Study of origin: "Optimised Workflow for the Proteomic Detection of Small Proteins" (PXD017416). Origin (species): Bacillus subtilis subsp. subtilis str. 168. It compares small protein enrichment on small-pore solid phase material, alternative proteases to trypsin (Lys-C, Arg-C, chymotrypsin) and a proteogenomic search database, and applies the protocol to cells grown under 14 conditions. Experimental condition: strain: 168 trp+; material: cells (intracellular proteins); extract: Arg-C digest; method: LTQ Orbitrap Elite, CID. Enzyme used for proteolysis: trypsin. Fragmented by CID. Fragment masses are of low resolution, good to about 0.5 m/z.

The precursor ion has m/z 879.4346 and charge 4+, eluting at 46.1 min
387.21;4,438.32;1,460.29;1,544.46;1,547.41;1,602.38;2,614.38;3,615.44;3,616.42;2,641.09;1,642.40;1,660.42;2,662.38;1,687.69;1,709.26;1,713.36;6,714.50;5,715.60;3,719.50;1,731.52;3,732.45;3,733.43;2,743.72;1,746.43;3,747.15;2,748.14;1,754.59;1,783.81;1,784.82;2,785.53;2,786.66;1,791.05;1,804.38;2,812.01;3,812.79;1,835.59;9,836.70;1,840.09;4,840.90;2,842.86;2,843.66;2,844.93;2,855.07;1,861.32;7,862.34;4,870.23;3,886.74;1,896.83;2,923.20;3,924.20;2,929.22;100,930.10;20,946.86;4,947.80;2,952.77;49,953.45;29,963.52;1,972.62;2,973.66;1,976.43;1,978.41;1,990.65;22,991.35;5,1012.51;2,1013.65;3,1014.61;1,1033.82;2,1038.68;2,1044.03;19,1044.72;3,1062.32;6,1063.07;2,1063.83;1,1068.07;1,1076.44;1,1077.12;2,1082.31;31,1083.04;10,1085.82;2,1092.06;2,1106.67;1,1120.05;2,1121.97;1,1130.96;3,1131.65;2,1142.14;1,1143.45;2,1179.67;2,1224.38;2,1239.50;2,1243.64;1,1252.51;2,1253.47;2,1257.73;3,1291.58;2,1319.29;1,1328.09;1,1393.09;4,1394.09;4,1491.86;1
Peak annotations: 835.59 y7 | 1062.32 y19^2+ | 1130.96 y20^2+ +H | 1252.51 y23^2+ +GSV | 929.22 y26^3+ +PAL | 952.77 y27^3+ +A | 990.65 y28^3+ +L | 1082.31 y30^3+ +DC(+57.02) | 387.21 b4 | 660.42 b6 +C(+57.02)L | 731.52 b7 +A | 836.70 y7 isotope
Ranking:
  TGIDC(+57.02)LAPALGSVHGPYKGEPNLGFKEMEEIGK (confidence 99%)
Mods: carbamidomethylation on C5; Monoisotopic mass: 3513.7272 Da; Matched intensity: 48%; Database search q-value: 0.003; Source protein: Probable fructose-bisphosphate aldolase (fbaA, P13243); Location: 168-200; Neutral mass: 3513.709 Da; Order not fixed by the main ion series: T1-I3, P8-L10, G11-V13, G15-K26, E27-K33